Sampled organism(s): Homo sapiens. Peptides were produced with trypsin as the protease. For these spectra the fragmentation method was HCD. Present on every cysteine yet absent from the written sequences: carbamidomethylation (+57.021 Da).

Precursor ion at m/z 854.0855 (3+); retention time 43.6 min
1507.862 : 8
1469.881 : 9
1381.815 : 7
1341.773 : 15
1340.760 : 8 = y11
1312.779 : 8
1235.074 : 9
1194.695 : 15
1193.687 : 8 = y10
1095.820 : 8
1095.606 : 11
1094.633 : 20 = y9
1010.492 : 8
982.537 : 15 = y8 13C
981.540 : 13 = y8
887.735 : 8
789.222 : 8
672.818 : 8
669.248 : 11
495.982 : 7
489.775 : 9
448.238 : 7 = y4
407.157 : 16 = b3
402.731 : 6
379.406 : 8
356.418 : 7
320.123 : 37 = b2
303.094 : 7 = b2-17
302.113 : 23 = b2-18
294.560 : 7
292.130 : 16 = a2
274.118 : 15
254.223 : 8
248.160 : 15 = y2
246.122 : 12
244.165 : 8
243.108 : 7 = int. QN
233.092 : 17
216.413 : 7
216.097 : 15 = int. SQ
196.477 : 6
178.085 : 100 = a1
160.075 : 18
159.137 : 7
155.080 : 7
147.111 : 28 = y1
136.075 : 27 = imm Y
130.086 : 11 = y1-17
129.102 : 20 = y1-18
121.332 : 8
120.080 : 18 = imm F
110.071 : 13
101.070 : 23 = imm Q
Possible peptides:
* [+42.0106]-YNSQNQSNNQFVLYRITEATK (fairly confident, 90%)
Mods: acetylation on the N-terminus; Chemical formula: C111H170N32O38; Monoisotopic mass: 2559.2354 Da; Precursor mass error: -0.3 ppm; Matched intensity: 59%; Source protein: Kininogen-1 (KNG1, P01042); Residues: 44-64; Species: Homo sapiens; Neutral mass: 2559.235 Da